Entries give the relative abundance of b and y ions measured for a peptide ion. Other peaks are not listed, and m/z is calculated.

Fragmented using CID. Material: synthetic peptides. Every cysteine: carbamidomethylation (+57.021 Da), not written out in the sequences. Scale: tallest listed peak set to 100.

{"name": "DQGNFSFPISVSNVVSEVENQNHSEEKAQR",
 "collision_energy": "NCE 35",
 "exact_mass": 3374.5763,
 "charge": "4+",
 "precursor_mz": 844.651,
 "ms2": [[244.093, 2, "b2"], [283.147, 1, "y7 3+"], [301.114, 2, "b3"], [380.701, 2, "y6 2+"], [415.157, 4, "b4"], [490.562, 2, "y12 3+"], [492.746, 3, "y8 2+"], [502.310, 1, "y4"], [523.585, 1, "y13 3+"], [562.226, 11, "b5"], [628.633, 2, "y16 3+"], [631.352, 5, "y5"], [649.258, 4, "b6"], [661.656, 3, "y17 3+"], [670.819, 5, "y11 2+"], [699.670, 3, "y18 3+"], [728.681, 6, "y19 3+"], [735.340, 8, "y12 2+"], [760.395, 1, "y6"], [761.703, 10, "y20 3+"], [784.874, 3, "y13 2+"], [790.714, 9, "y21 3+"], [796.326, 15, "b7"], [828.409, 8, "y22 3+"], [860.760, 100, "y23 3+"], [892.912, 14, "y15 2+"], [893.379, 27, "b8"], [909.783, 86, "y24 3+"], [938.793, 96, "y25 3+"], [942.446, 48, "y16 2+"], [984.486, 3, "y8"], [987.816, 12, "y26 3+"], [991.980, 12, "y17 2+"], [1001.464, 2, "b27 3+"], [1006.463, 4, "b9"], [1025.830, 15, "y27 3+"], [1044.838, 90, "y28 3+"], [1049.001, 8, "y18 2+"], [1067.829, 4, "b29 3+"], [1087.524, 1, "y29 3+"], [1092.517, 12, "y19 2+"], [1093.495, 4, "b10"], [1098.529, 2, "y9"], [1142.052, 9, "y20 2+"], [1185.568, 17, "y21 2+"], [1192.563, 1, "b11"], [1242.110, 1, "y22 2+"], [1290.636, 32, "y23 2+"], [1364.170, 2, "y24 2+"], [1407.686, 3, "y25 2+"]]}

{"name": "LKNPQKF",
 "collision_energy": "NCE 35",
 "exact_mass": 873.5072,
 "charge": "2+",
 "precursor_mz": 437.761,
 "ms2": [[166.086, 11, "y1"], [227.145, 1, "b4 2+"], [242.186, 46, "b2"], [294.181, 11, "y2"], [317.171, 2, "y5 2+"], [355.221, 27, "b6 2+"], [356.229, 26, "b3"], [381.219, 25, "y6 2+"], [422.240, 7, "y3"], [519.293, 51, "y4"], [581.341, 13, "b5"], [633.336, 100, "y5"], [709.436, 17, "b6"], [761.430, 2, "y6"]]}

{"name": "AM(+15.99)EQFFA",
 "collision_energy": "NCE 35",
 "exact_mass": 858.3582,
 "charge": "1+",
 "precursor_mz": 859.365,
 "ms2": [[348.122, 2, "b3"], [476.181, 9, "b4"], [512.250, 5, "y4"], [623.249, 64, "b5"], [641.293, 7, "y5"], [770.318, 100, "b6"], [788.328, 6, "y6"]]}